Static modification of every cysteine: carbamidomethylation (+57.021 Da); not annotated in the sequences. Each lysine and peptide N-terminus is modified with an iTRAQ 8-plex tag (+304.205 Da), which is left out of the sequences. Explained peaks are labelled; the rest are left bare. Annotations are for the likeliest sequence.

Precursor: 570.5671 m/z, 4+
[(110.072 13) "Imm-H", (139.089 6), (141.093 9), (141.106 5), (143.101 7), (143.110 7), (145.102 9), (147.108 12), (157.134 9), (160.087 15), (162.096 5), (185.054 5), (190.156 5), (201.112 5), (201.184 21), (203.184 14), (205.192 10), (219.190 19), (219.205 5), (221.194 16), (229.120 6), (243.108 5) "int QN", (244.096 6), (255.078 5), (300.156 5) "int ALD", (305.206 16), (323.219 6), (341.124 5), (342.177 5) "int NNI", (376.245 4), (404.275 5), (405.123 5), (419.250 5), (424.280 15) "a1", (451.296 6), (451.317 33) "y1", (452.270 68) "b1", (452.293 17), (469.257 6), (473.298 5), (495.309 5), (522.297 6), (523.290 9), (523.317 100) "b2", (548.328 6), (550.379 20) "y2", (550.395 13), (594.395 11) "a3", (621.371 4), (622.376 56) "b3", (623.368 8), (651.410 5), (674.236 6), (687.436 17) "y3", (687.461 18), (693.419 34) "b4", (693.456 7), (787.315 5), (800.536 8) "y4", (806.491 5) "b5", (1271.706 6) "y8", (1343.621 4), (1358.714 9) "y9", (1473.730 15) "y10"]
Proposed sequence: FAVALDSDQNNIHVK (confident, 99%)
Modified residues: only the fixed ones
Precursor error: -6.1 ppm
Matched intensity: 53%
Bonds covered: 11 of 14
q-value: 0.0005
Source protein: Transcription elongation factor SPT5 (Supt5h, O55201)
Position in protein: 581-595
Taxon: Mus musculus

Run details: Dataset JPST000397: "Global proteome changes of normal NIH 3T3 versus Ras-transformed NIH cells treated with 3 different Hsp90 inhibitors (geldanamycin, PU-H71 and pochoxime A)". The sample material stems from Mus musculus. Sample conditions: material: cultured fibroblast cells; time: 24 h treatment; medium: DMEM with 10% fetal bovine serum; mixed in run: normal NIH-3T3 and Ras-transformed NIH-3T3 cells treated with vehicle (DMSO), geldanamycin, PU-H71 or pochoxime A. Peptides were produced with trypsin as the protease. Run on TripleTOF 5600.